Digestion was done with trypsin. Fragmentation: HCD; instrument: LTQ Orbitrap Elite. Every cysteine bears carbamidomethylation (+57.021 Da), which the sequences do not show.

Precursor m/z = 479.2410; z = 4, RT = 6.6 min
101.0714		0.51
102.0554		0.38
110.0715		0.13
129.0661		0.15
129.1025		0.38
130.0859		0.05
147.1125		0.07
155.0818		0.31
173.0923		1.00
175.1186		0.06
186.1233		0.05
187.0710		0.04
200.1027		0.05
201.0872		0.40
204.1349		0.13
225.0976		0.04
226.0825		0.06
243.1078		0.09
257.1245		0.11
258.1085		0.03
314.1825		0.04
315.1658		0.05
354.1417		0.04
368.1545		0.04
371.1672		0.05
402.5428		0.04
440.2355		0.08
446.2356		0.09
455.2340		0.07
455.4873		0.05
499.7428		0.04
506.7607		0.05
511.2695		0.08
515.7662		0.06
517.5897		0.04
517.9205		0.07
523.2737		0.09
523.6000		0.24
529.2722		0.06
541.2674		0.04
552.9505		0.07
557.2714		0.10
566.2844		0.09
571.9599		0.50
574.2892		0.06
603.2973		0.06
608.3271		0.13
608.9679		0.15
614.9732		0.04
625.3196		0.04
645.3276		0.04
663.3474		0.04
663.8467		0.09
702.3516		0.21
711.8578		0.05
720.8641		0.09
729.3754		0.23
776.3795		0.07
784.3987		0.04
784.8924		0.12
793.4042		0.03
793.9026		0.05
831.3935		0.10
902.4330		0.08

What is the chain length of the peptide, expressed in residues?
19 residues long.

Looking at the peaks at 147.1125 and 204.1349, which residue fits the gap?
A gap of 57.0224 fits glycine (G), residue mass 57.0215.

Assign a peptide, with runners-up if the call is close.
AEGAQNQGKKAEGAQNQGK, probability 99%

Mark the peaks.
173.0923 [a(2)], 101.0714 [imm(Q)], 571.9599 [y(17)^3+], 201.0872 [b(2)], 129.1025 [y(1)-H2O], 102.0554 [imm(E)], 729.3754 [y(14)^2+], 702.3516 [y(7)], 129.0661 [int(GA)], 204.1349 [y(2)], 608.3271 [y(12)^2+], 784.8924 [y(15)-NH3^2+], 257.1245 [int(GAQ)], 557.2714 [y(5)-NH3], 831.3935 [y(8)], 243.1078 [int(QN)], 663.8467 [y(13)-NH3^2+], 446.2356 [y(4)], 720.8641 [y(14)-NH3^2+], 902.4330 [y(9)], 552.9505 [y(16)^3+], 147.1125 [y(1)], 574.2892 [y(5)], 515.7662 [y(10)^2+], 529.2722 [y(15)^3+], 186.1233 [y(2)-H2O], 315.1658 [y(3)-NH3], 200.1027 [int(AQ)], 130.0859 [y(1)-NH3], 506.7607 [b(10)^2+], 793.9026 [y(15)^2+ isotope], 371.1672 [int(QNQ)], 645.3276 [y(6)], 663.3474 [y(13)-H2O^2+], 314.1825 [y(3)-H2O], 187.0710 [int(EG)], 614.9732 [y(18)^3+], 784.3987 [y(15)-H2O^2+], 258.1085 [b(3)], 793.4042 [y(15)^2+]

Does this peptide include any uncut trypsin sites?
Cleavage was missed after K9 and K10, for a total of 2.

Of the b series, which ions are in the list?
b2, b3 and b10.

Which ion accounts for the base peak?
The ion at m/z 173.0923 is a(2), corresponding to the first 2 residues (AE), charge 1+, minus CO.

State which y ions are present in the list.
y1, y2, y4, y5, y6, y7, y8, y9, y10, y12, y14, y15, y16, y17 and y18.